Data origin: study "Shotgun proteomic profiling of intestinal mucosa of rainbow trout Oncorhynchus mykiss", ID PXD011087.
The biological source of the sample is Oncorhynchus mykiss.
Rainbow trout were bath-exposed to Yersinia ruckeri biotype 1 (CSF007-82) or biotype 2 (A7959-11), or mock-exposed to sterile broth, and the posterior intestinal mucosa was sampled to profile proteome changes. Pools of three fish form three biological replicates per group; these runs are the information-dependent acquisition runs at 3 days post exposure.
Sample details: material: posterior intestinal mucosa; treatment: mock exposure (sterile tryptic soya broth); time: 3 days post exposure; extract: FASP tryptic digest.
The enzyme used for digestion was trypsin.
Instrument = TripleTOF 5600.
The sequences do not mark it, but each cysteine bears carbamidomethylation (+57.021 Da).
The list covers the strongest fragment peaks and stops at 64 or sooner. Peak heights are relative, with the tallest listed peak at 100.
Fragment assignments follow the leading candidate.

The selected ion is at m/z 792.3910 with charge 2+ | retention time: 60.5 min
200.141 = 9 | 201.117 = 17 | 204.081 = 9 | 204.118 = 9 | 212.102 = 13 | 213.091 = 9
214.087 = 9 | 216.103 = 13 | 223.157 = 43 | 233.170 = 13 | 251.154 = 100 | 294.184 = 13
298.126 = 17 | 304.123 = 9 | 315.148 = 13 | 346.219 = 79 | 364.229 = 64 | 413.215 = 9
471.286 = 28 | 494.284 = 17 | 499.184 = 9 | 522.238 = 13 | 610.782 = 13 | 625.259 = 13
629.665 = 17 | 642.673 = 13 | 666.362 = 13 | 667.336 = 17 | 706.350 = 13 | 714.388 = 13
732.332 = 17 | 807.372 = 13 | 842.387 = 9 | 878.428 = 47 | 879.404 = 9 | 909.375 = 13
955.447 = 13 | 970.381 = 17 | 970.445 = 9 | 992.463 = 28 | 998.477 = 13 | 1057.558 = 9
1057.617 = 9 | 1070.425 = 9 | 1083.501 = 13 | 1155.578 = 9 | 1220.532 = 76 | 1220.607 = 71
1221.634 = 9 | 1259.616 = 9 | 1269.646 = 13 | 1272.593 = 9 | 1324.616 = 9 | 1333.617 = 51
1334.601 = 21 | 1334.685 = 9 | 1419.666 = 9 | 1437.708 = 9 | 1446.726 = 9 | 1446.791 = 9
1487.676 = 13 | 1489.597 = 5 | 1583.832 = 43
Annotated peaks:
ion	m/z
a2	223.157
b2	251.154
y2	294.184
b3-H2O	346.219
b3	364.229
y11²⁺	610.782
y12²⁺	667.336
y8	878.428
y9	992.463
b12-H2O	1272.593
b13-H2O	1419.666
b13	1437.708
y13	1446.726
Candidates, best first:
1. HLLPMNPDGDSLFK [90%]
Modifications: none | Precursor mass error: -8.8 ppm | Backbone bonds with an ion: 7 of 13 | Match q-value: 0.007 | Residues the ladder does not order: P4-M5, P7-L12